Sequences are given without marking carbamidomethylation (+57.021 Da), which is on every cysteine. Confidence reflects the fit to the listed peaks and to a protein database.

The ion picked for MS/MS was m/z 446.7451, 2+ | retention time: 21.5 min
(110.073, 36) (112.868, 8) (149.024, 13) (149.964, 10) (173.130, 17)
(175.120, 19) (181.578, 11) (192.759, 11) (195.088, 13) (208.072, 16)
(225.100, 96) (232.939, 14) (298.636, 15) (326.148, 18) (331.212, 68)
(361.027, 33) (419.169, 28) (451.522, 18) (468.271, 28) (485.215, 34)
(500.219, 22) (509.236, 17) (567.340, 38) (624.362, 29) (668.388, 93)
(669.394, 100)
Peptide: HSTVHRR (0.75); other (0.25)
Neutral mass: 891.476 Da
Identified fragments: y1 (175.12), y3 (468.27), y4 (567.34), y5 (668.39), b2 (225.10), b3 (326.15), imm. H (110.07)

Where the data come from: Material from Homo sapiens was analysed. Ions fragmented via HCD.